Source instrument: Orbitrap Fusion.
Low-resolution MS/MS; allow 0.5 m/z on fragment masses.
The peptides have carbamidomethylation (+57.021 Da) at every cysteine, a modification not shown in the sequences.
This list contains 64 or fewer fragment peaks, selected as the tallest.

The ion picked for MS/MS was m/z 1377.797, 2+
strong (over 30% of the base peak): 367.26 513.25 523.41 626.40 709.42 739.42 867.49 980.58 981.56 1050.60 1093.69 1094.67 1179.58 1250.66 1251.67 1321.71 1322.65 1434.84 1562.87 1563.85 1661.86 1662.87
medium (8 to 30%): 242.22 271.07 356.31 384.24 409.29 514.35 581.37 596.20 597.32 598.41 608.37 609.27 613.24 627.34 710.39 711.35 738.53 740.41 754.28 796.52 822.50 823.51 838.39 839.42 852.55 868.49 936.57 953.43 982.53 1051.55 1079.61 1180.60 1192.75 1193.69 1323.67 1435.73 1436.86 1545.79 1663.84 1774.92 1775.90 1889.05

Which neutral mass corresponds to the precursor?
2753.579 Da, where the mass equals 2 times (m/z − 1.00728).

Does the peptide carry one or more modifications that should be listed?
Modified: yes (a heavy SILAC label on K26).

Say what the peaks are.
{"271.07": "b3", "356.31": "a4", "367.26": "y3", "384.24": "b4", "513.25": "b5", "514.35": "b5 M+1", "523.41": "y5", "608.37": "b6-18", "609.27": "b6-17", "626.40": "b6", "627.34": "b6 M+1", "709.42": "y7", "739.42": "b7", "740.41": "b7 M+1", "822.50": "y8", "867.49": "b8", "868.49": "b8 M+1", "936.57": "y9", "980.58": "b9", "981.56": "b9 M+1", "1050.60": "y10", "1051.55": "y10 M+1", "1093.69": "b10", "1179.58": "y11", "1180.60": "y11 M+1", "1192.75": "b11", "1193.69": "b11 M+1", "1250.66": "y12", "1251.67": "y12 M+1", "1321.71": "y13", "1322.65": "y13 M+1", "1434.84": "y14", "1435.73": "y14 M+1", "1545.79": "y15-17", "1562.87": "y15", "1563.85": "y15 M+1", "1661.86": "y16", "1662.87": "y16 M+1", "1774.92": "y17", "1775.90": "y17 M+1"}

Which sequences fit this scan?
AAQIELLQLLVQIAAENNLGEGVIVK(+8) (prob. 99%)

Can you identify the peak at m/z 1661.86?
That peak, m/z 1661.86, is y16: the last 16 residues (VQIAAENNLGEGVIVK), charge 1+.

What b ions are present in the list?
b3, b4, b5, b6, b7, b8, b9, b10 and b11.

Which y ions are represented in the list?
y3, y5, y7, y8, y9, y10, y11, y12, y13, y14, y15, y16 and y17.

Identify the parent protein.
Eukaryotic translation initiation factor 3 subunit C-like protein (EIF3CL, B5ME19), residues 349 to 374; it is shared, with other genes numbering 1.